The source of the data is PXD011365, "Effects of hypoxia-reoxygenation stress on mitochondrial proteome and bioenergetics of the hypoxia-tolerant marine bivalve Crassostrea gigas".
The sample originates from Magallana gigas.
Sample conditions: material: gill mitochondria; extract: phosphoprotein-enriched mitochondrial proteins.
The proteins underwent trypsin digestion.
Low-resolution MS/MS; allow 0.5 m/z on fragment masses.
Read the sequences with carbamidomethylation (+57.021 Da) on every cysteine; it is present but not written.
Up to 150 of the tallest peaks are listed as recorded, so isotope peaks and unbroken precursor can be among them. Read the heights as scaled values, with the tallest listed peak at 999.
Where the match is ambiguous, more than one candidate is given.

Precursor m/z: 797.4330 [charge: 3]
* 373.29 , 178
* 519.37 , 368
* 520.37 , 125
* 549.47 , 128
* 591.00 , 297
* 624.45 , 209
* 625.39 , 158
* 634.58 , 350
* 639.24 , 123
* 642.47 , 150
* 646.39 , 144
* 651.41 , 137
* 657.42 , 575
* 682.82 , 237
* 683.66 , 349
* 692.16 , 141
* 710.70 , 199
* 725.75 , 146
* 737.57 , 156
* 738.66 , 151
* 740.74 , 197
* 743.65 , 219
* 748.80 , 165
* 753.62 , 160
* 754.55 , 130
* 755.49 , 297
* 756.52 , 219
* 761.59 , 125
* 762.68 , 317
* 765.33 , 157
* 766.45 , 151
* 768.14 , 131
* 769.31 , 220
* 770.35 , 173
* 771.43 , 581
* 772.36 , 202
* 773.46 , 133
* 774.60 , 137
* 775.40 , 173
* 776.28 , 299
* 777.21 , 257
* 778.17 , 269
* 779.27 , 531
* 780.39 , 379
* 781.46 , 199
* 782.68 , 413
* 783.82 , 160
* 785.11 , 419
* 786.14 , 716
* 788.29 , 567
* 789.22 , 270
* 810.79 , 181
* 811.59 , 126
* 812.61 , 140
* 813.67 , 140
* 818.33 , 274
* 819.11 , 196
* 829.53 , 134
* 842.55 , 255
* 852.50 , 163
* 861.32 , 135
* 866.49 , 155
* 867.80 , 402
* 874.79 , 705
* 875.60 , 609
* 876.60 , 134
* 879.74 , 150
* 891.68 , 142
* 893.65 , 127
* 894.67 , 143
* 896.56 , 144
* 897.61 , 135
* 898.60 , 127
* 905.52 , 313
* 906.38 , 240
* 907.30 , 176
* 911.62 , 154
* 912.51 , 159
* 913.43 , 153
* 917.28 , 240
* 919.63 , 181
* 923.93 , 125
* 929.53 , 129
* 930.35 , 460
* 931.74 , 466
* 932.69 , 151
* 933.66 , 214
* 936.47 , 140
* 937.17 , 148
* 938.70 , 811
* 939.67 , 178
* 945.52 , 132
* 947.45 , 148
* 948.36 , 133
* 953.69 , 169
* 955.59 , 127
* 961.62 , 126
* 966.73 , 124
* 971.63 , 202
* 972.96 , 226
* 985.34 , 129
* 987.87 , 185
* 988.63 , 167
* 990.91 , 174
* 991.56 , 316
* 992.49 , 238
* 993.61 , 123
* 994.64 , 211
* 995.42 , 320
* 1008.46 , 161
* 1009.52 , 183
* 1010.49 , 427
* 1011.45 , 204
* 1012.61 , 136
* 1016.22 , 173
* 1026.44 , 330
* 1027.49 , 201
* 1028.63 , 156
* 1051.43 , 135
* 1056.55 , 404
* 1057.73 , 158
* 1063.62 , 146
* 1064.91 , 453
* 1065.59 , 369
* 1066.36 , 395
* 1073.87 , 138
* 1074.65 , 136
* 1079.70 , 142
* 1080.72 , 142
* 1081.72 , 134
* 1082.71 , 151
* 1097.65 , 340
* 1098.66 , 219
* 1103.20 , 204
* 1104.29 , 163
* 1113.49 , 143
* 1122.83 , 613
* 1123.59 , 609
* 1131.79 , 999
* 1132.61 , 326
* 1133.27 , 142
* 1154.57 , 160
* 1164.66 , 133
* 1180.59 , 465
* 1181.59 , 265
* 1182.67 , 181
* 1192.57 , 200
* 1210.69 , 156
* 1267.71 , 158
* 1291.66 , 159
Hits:
- KGTELLLGVDALGLNVYDKEDK (99%)
Modifications: none
Molecular formula: C106H176N26O36
Matched intensity: 22%
Bonds covered: 13 of 21
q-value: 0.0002
Precursor neutral mass: 2389.277 Da
Ions assigned:
- y4, 519.37
- y4+i, 520.37
- b11²⁺, 549.47
- b13²⁺, 634.58
- b6, 642.47
- b7, 755.49
- y16²⁺, 874.79
- b9, 911.62
- y17²⁺, 931.74
- y8, 1010.49
- y8+i, 1011.45
- b20²⁺, 1064.91
- b11, 1097.65
- b11+i, 1098.66
- y20²⁺, 1103.20
- b21²⁺, 1122.83
- y9, 1123.59
- y21²⁺, 1131.79
- y10, 1180.59
- y10+i, 1181.59
- b12, 1210.69
- b13, 1267.71